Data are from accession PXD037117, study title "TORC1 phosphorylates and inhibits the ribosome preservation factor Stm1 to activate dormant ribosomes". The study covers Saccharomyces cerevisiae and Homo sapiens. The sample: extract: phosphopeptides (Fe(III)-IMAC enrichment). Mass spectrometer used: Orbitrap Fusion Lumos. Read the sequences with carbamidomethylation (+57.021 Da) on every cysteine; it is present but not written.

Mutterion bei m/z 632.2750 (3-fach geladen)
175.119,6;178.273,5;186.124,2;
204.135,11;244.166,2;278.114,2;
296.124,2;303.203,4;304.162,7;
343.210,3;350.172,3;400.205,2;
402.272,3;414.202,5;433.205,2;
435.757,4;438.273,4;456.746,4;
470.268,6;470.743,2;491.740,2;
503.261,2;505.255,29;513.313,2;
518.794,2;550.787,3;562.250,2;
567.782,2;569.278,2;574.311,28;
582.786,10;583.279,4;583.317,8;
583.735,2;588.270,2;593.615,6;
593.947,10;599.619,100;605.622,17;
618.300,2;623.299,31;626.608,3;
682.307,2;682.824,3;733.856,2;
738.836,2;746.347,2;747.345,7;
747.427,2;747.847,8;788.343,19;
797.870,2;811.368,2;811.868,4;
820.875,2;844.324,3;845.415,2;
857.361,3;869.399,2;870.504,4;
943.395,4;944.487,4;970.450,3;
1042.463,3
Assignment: RRPCEQIS[Phospho]PEEEER
Assignment confidence: 0.99
Molecular formula: C72H120N25O31PS; Theoretical neutral mass: 1893.8040 Da; Bonds covered: 8 of 13; Neutral mass: 1893.803 Da; Residues whose order the peaks leave open: R1-E5, P9-E10
Assigned peaks:
ion	m/z
y1	175.119
y2	304.162
b5(2+)	350.172
b6(2+)	414.202
y3	433.205
b7(2+)	470.743
b8-H3PO4(2+)	505.255
y4	562.250
prec-H3PO4(3+)	599.619
b10-H3PO4(2+)	618.300
b5-NH3	682.307
b11-H3PO4(2+)	682.824
b12-H3PO4(2+)	747.345
b12-H3PO4(2+) 13C	747.847
y6	788.343
b13-H3PO4(2+)	811.868
y13-H3PO4(2+)	820.875
y7-H3PO4	857.361
y8-H3PO4	970.450